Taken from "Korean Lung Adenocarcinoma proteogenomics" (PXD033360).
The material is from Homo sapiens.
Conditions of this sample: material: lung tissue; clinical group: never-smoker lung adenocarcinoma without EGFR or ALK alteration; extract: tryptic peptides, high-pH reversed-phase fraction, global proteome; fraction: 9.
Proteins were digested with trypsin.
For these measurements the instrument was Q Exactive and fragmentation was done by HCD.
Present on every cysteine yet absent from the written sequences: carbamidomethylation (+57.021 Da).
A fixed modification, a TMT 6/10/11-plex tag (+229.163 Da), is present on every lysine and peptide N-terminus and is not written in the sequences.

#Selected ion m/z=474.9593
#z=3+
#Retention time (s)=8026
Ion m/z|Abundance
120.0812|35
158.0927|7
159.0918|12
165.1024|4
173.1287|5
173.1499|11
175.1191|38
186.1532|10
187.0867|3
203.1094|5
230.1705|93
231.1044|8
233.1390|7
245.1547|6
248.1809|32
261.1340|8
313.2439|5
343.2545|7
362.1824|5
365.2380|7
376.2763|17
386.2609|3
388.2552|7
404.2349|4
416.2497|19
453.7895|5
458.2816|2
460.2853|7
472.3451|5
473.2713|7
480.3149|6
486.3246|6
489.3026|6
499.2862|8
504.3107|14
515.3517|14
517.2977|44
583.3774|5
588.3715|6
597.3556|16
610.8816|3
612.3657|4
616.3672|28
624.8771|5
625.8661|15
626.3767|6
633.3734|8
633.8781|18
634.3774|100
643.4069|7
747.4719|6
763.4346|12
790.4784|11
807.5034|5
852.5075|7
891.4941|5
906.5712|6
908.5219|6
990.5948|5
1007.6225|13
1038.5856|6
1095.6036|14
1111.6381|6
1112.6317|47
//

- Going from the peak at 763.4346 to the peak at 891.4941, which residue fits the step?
  The interval measures 128.0595 and matches glutamine (Q), residue mass 128.0586.

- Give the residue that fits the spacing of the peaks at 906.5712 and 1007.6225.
  Taking the difference yields 101.0513, in agreement with threonine (T), residue mass 101.0477.

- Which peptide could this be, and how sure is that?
  WTVFQKR
Reliability: 0.99

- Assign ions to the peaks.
  120.0812: immonium F, 158.0927: y1-17, 159.0918: immonium W, 175.1191: y1, 230.1705: cleaved tag, 388.2552: a1, 416.2497: b1, 453.7895: y5^2, 489.3026: a2, 499.2862: b2-18, 504.3107: y6^2, 515.3517: y2-17, 517.2977: b2, 588.3715: a3, 616.3672: b3, 624.8771: b6^2, 643.4069: y3-17, 763.4346: b4, 790.4784: y4-17, 807.5034: y4, 891.4941: b5, 906.5712: y5, 990.5948: y6-17, 1007.6225: y6

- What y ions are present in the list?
  y1, y4, y5 and y6.